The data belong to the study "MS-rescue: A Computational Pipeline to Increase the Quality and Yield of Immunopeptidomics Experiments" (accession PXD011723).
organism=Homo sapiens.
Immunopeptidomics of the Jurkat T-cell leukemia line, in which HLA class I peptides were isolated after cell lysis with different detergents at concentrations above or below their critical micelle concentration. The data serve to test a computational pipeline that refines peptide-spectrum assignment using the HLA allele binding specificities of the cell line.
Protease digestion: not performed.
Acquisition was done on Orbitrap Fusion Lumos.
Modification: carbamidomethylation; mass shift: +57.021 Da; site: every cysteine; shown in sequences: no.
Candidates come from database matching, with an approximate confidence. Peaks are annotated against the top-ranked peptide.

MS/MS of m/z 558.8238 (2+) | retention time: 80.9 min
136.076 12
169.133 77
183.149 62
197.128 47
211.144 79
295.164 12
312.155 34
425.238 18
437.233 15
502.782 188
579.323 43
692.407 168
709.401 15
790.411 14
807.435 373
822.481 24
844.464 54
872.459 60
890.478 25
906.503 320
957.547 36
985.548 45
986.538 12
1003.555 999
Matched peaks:
295.164  y2 +YL
579.323  y4 +RQ
692.407  y5 +I
807.435  y6 +D
906.503  y7 +V
1003.555  y8 +P
211.144  b2 +LP
425.238  b4 +VD
822.481  b7 +IRQ
985.548  b8 +Y
790.411  y6-NH3
183.149  a2
957.547  a8
169.133  PV-CO internal
197.128  PV internal
312.155  PVD internal
709.401  PVDIRQ internal
136.076  Y immonium
Assignment: LPVDIRQYL
P(correct): 99%
Precursor mass error: -0.8 ppm
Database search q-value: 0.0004
Protein: Signal transducer and activator of transcription 2 (STAT2, P52630)
Position in protein: 27-35
Species: Homo sapiens
Precursor neutral mass: 1115.633 Da
Residues whose order the peaks leave open: R6-Q7